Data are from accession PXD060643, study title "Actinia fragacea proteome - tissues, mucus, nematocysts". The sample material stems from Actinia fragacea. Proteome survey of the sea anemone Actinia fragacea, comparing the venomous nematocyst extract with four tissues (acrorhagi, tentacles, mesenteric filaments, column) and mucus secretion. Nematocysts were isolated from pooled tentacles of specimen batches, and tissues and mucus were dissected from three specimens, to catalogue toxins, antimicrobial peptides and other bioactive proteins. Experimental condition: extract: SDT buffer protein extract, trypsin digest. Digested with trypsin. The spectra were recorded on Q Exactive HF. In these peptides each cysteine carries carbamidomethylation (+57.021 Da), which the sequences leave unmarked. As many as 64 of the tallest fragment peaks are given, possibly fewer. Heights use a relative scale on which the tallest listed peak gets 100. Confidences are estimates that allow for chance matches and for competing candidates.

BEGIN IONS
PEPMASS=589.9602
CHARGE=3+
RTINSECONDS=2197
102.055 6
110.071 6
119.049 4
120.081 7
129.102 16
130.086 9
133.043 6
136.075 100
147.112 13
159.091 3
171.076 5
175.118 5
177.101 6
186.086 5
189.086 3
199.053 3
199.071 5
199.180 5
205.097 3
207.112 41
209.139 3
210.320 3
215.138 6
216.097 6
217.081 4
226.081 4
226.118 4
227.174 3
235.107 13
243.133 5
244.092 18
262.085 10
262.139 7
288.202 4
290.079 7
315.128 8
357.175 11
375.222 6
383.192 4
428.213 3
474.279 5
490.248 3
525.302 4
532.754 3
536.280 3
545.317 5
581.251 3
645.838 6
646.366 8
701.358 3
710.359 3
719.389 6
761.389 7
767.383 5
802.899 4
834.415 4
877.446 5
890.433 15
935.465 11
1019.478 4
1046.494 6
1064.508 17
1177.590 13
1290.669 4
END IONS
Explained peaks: 102.055 [immonium E], 129.102 [y1-H2O], 130.086 [y1-NH3], 136.075 [immonium Y], 147.112 [y1], 186.086 [internal AN], 189.086 [internal TD-CO], 199.071 [internal TD-H2O], 199.180 [internal LL-CO], 207.112 [a2], 215.138 [internal EL-CO], 216.097 [internal NE-CO], 217.081 [internal TD], 226.081 [internal NE-H2O], 227.174 [internal LL], 235.107 [b2], 243.133 [internal EL], 244.092 [internal NE], 262.139 [y2], 315.128 [internal ANE], 357.175 [internal NEL], 375.222 [y3], 428.213 [internal ANEL], 490.248 [y4], 532.754 [y9 2+], 645.838 [y11 2+], 701.358 [y12-H2O 2+], 710.359 [y12 2+], 719.389 [y6], 767.383 [y13 2+], 802.899 [y14 2+], 834.415 [y7], 935.465 [y8], 1046.494 [y9-H2O], 1064.508 [y9], 1290.669 [y11]
Peptide: YANELLETDKTDLDK
How sure: 99%
PTMs: none
Calculated monoisotopic mass: 1766.8574 Da
Intensity explained: 71%
Cleavages seen: 12 of 14
Stretches of unproven order: K10-T11